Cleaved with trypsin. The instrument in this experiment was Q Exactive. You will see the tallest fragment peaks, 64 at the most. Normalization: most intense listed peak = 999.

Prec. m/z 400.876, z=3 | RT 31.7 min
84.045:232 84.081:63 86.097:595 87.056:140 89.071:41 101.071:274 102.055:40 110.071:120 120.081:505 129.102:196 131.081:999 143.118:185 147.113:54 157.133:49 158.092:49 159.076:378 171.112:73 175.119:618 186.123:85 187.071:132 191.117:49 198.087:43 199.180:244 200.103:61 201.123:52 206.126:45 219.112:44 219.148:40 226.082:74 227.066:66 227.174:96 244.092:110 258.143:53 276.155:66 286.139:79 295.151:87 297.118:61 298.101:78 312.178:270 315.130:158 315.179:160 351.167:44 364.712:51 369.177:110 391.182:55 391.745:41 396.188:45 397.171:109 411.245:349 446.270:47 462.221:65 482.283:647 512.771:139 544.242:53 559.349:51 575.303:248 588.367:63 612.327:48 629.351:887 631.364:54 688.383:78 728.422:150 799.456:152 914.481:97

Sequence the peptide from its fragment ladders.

Precursor at m/z 400.876 and 3+, hence neutral mass 1199.606 Da.

y series, reading in from the C-terminus, initial value water plus a proton (19.018):
y1 175.119: +156.101 = R
y2 312.178: +137.059 = H
y3 411.245: +99.067 = V
y4 482.283: +71.038 = A
y5 629.351: +147.068 = F
y6 728.422: +99.071 = V
y7 799.456: +71.034 = A
y8 914.481: +115.025 = D
Taking the last y ion from MH+ leaves 286.13 = a gap that this step does not resolve

Combined: [gap 286.13]DAVFAVHR. These steps give only the mass of each gap.

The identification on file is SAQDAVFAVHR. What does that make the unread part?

The gap of 286.13 is SAQ, calculated 286.128.
Peptide mass: 1199.605 Da (calculated).

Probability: 99%
Fragment assignments: 131.08: a2; 629.35: y5; 482.28: y4; 175.12: y1; 120.08: immonium F; 159.08: b2; 411.25: y3; 101.07: immonium Q; 312.18: y2; 84.05: immonium Q-NH3; 143.12: int(AV-CO); 315.18: y5 2+; 315.13: int(AQD); 799.46: y7; 728.42: y6; 512.77: y9-H2O 2+; 187.07: int(DA); 110.07: immonium H; 244.09: int(QD); 914.48: y8; 295.15: y2-NH3; 286.14: int(DAV); 171.11: int(AV); 200.10: int(AQ); 364.71: y6 2+; 191.12: int(FA-CO); 158.09: y1-NH3; 612.33: y5-NH3; 206.13: y3 2+; 219.11: int(FA)